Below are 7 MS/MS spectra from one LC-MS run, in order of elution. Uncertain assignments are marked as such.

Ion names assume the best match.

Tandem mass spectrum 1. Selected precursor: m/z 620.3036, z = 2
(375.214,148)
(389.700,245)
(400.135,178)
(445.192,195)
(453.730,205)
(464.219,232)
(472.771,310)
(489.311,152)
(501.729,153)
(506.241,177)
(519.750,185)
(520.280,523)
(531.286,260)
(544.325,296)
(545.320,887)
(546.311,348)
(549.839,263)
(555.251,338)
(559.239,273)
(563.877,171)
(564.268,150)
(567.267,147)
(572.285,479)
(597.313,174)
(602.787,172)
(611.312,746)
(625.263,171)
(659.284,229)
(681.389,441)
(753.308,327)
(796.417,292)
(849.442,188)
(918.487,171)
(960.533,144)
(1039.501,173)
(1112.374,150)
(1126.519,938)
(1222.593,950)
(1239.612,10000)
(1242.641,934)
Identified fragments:
- 544.325: y5
- 681.389: y6 +H
- 796.417: y7 +N[Deamidated]
- 1039.501: y9 +NE
- 1126.519: y10 +S
- 559.239: b5
- 753.308: b7 +HG
- 555.251: y10-NH3^2
- 611.312: parent-H2O^2
- 1239.612: parent
ID: LSNEN[Deamidated]HGIAQR
Estimated confidence: favoured
Close rivals: LSN[Deamidated]ENHGIAQR (outside chance)
Localization is not certain.
From protein: Inter-alpha-trypsin inhibitor heavy chain H2 (ITIH2, P19823) | Neutral mass: 1238.593 Da

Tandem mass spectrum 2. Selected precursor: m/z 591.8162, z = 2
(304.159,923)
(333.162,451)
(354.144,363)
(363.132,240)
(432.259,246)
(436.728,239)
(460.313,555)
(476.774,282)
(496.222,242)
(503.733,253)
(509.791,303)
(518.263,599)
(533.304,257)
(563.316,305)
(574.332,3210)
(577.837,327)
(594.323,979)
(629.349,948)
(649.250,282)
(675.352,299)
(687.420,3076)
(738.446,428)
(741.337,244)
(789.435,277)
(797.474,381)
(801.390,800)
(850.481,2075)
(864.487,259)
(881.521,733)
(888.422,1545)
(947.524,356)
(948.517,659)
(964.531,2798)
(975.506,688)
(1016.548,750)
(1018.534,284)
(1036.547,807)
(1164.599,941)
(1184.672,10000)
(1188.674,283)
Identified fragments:
- 574.332: y4
- 687.420: y5 +I
- 850.481: y6 +Y
- 964.531: y7 +N
- 333.162: b3 +FAN
- 496.222: b4 +Y
- 1018.534: y8-NH3
ID: FANYIDK[Carbamidomethyl]VR
Estimated confidence: uncertain
Close rivals: FANYID[Carbamidomethyl]KVR (outside chance)
Localization is not certain.
Neutral mass: 1181.618 Da

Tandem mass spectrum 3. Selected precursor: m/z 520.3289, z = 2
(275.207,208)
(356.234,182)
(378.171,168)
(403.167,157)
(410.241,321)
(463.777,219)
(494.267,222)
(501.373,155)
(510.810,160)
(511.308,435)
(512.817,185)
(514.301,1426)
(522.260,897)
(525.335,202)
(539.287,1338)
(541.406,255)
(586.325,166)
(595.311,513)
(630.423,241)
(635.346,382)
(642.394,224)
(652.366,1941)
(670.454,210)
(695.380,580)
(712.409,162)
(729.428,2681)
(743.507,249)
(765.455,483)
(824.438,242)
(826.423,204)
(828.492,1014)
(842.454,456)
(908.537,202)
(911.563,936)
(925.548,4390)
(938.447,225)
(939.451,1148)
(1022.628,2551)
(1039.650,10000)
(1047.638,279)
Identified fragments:
- 275.207: y2 +KK
- 501.373: y4 +II
- 743.507: y6 +EI
- 539.287: b5
- 652.366: b6 +I
- 765.455: b7 +I
- 522.260: b5-NH3
- 635.346: b6-NH3
- 1039.650: parent
ID: NS[Dehydrated]IEIIIKK
Estimated confidence: favoured
Close rivals: NSIE[Dehydrated]IIIKK (outside chance)
Localization is not certain.
From protein: Adhesion G-protein coupled receptor V1 (ADGRV1, Q8WXG9) | Neutral mass: 1038.643 Da

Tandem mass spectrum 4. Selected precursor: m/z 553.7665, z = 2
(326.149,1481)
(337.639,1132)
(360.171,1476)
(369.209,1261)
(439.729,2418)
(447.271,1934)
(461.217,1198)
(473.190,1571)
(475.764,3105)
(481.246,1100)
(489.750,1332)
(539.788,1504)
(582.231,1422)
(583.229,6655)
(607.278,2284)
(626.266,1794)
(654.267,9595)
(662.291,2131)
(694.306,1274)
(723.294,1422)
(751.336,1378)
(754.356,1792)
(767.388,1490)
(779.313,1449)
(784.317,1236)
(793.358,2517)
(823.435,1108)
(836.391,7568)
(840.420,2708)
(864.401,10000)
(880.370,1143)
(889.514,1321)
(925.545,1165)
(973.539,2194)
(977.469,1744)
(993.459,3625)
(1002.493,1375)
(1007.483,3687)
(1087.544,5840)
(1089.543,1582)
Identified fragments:
- 793.358: y8
- 864.401: y9 +A
- 993.459: y10 +E
ID: IEAASM[Carbamidomethyl]SGAGR
Estimated confidence: uncertain
Neutral mass: 1105.518 Da

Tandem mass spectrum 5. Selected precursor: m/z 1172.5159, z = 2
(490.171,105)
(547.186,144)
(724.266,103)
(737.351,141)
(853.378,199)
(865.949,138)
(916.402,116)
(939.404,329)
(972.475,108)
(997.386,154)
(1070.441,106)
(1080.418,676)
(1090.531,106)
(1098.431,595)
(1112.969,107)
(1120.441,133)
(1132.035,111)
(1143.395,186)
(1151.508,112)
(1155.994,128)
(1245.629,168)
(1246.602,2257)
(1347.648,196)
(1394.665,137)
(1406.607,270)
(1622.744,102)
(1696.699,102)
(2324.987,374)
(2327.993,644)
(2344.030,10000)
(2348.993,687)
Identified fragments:
- 737.351: y6
- 939.404: y8 +SN[Deamidated]
- 1246.602: y11 +PPI
- 1347.648: y12 +T
- 724.266: b6
- 997.386: b8 +SW
- 1098.431: b9 +T
- 1080.418: b9-H2O
- 1070.441: a9
- 2344.030: parent
ID: YTC[Carbamidomethyl]QGNSWTPPISN[Deamidated]SLTC[Carbamidomethyl]EK
Estimated confidence: probable
Molecular formula: C99H150N26O36S2 | Monoisotopic mass: 2343.0147 Da | Bond coverage: 5 of 19 | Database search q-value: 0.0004 | From protein: Complement component C6 (C6, P13671) | Neutral mass: 2343.017 Da | Order not fixed by the main ion series: Y1-N6, S7-W8, P10-I12, S13-N14, S15-K20

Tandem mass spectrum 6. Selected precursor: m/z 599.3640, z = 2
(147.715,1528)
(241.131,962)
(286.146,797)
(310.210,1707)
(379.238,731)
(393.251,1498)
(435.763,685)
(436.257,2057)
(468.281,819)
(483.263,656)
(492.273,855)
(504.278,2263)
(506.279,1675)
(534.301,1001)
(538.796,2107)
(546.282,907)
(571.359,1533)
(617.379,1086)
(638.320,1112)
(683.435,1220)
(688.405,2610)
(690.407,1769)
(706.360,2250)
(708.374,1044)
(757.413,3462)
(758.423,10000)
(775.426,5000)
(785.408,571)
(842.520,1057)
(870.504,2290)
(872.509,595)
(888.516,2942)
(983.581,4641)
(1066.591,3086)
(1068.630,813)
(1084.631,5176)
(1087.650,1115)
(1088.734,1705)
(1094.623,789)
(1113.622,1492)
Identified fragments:
- 504.278: y4
- 688.405: y6 +AL
- 757.413: y7 +S[Dehydrated]
- 870.504: y8 +L
- 435.763: y8^2
- 983.581: y9 +L
- 1084.631: y10 +T
- 534.301: y10-NH3^2
- 310.210: b3-H2O
ID: ITLLS[Dehydrated]ALVETR
Estimated confidence: uncertain
Close rivals: IT[Dehydrated]LLSALVETR (outside chance)
Localization is not certain.
Neutral mass: 1196.713 Da

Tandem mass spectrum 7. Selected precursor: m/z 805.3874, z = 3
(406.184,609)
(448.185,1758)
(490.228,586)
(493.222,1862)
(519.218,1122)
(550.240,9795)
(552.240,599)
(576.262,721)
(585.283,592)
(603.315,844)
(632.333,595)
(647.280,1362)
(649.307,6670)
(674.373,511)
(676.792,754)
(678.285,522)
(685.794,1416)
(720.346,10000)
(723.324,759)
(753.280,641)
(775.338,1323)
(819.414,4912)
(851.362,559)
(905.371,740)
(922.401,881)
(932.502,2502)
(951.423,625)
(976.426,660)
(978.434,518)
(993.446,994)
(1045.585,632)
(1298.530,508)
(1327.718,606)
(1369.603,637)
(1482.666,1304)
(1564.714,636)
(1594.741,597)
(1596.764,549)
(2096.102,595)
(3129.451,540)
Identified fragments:
- 406.184: y3 +AC[Carbamidomethyl]R
- 493.222: y4 +S
- 550.240: y5 +G
- 649.307: y6 +V
- 720.346: y7 +A
- 819.414: y8 +V
- 932.502: y9 +L
- 1045.585: y10 +L
- 632.333: y11^2 +W[Dioxidation]
- 448.185: b4
- 519.218: b5 +A
- 647.280: b6 +Q
- 775.338: b7 +Q
- 922.401: b8 +F
- 993.446: b9 +A
- 1369.603: b12 +GTW[Dioxidation]
- 1482.666: b13 +L
- 905.371: b8-NH3
- 976.426: b9-NH3
- 490.228: int. GTW[Dioxidation]L
ID: ANFDAQQFAGTW[Dioxidation]LLVAVGSAC[Carbamidomethyl]R
Estimated confidence: probable
Molecular formula: C106H160N30O33S | Monoisotopic mass: 2413.1485 Da | Bond coverage: 15 of 21 | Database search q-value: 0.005 | From protein: Complement component C8 gamma chain (C8G, P07360) | Neutral mass: 2413.140 Da | Order not fixed by the main ion series: A1-D4, G10-T11, A20-R22

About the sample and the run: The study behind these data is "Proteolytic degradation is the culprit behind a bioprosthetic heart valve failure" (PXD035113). Species: Homo sapiens. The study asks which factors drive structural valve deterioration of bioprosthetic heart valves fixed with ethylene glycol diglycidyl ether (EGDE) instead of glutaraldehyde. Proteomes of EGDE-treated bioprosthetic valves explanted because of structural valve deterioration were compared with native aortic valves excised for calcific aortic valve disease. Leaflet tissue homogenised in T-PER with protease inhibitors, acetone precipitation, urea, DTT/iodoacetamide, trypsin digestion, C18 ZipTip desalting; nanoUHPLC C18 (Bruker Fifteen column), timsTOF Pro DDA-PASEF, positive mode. Proteins were subjected to digestion with trypsin.